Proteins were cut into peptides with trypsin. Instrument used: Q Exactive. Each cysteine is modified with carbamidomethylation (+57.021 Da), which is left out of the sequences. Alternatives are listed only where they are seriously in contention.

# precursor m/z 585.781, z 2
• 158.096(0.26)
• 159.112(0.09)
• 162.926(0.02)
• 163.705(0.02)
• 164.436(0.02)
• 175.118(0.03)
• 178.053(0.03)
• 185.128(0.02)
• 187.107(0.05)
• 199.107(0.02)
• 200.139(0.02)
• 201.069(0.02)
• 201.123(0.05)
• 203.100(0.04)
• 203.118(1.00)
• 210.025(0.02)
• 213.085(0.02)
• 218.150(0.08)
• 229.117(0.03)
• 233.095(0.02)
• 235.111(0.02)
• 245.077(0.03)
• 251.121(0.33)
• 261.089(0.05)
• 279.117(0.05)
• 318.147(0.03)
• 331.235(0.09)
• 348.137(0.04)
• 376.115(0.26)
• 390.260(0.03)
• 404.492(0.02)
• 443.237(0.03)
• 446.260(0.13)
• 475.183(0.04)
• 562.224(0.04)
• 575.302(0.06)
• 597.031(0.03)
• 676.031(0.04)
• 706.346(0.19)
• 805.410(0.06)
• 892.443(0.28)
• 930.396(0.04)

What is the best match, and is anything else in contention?
FMSVMEDLAK (very high)

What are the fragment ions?
200.139  y2-H2O
201.123  y2-NH3
218.150  y2
251.121  a2
279.117  b2
318.147  internal MSV
331.235  y3
348.137  b3-H2O
376.115  internal MED
446.260  y4
475.183  internal VMED
575.302  y5
706.346  y6
805.410  y7
892.443  y8

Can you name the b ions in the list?
b2.